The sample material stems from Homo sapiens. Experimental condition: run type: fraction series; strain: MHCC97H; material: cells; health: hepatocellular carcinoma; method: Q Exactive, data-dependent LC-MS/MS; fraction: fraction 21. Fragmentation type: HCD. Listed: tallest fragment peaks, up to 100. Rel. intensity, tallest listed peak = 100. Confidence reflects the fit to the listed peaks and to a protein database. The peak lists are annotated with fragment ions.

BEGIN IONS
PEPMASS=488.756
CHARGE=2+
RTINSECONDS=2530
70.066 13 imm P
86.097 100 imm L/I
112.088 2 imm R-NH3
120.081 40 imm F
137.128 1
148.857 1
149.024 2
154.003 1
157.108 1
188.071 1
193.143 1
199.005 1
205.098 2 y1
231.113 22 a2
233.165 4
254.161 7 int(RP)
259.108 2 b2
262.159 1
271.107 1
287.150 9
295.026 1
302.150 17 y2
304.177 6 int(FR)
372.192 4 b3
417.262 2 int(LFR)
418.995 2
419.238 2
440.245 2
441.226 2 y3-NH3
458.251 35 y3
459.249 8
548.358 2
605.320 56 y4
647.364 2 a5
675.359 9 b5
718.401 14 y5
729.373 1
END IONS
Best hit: (-17.03)-QFLFRPW
ID confidence: very high
PTMs: cyclisation to pyroglutamate on the N-terminus | Molecular formula: C51H65N11O9 | Share of listed intensity explained: 88% | Protein match: Ubiquitin-like modifier-activating enzyme 1 (UBA1, P22314) | Organism: Homo sapiens | Neutral mass: 975.497 Da | Order not shown by the fragments: Q1-F2